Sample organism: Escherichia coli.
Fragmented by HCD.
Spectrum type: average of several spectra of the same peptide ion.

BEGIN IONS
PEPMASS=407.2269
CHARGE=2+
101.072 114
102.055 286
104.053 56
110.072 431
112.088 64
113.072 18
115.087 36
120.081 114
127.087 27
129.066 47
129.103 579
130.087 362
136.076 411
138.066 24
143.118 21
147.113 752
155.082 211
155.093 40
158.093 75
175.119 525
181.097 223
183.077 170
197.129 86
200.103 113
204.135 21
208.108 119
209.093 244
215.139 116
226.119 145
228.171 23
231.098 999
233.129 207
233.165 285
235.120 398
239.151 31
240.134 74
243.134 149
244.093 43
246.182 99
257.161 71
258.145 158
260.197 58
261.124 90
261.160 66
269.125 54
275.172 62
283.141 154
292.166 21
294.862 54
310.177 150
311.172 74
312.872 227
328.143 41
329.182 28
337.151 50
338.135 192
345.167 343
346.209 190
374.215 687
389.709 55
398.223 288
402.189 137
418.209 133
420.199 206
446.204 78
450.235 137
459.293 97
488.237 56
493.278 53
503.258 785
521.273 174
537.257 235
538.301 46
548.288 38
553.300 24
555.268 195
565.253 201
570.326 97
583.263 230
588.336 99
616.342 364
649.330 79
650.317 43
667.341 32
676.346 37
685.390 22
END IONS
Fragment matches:
  147.113 y1 +K
  275.172 y2 +Q
  346.209 y3 +A
  459.293 y4 +L
  588.336 y5 +E
  685.390 y6 +P
  226.119 b2 +QP
  667.341 b6
  129.103 y1-H2O
  130.087 y1-NH3
  257.161 y2-H2O
  258.145 y2-NH3
  329.182 y3-NH3
  570.326 y5-H2O
  208.108 b2-H2O
  209.093 b2-NH3
  337.151 b3-H2O
  338.135 b3-NH3
  450.235 b4-H2O
  521.273 b5-H2O
  649.330 b6-H2O
  650.317 b6-NH3
  101.072 a1
  398.223 precursor-H2O++
  102.055 immonium E
Ranking:
#1 QPELAQK [99%]
PTMs: none
Elemental formula: C35H60N10O12
Taxon: Escherichia coli
Order taken from the database: none